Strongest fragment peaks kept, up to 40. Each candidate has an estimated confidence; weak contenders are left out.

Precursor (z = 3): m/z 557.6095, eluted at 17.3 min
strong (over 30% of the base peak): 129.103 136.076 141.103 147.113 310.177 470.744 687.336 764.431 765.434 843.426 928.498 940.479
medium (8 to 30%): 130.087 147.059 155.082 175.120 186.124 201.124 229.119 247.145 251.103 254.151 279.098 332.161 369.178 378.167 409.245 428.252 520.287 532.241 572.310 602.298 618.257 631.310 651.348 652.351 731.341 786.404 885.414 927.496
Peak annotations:
129.103  y1-H2O
130.087  y1-NH3
136.076  imm(Y)
147.113  y1
155.082  internal PG
201.124  a2
229.119  b2
251.103  internal DY-CO
254.151  internal PGV
279.098  internal DY
310.177  y2
369.178  internal PGVD
378.167  internal VDY
409.245  y3
428.252  b4
470.744  y8^2+
532.241  internal PGVDY
572.310  y4
602.298  b5
631.310  internal PGVDYV
687.336  y5
731.341  b6
786.404  y6
843.426  y7
885.414  b8
940.479  y8
Assignment: LDKAC[Propionamide]EPGVDYVYK
Conf.: 75%
Neutral mass: 1669.807 Da

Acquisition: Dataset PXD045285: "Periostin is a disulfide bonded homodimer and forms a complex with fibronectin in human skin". Origin (species): Homo sapiens. Digestion protease: trypsin. Acquisition details: instrument Orbitrap Eclipse, fragmentation HCD.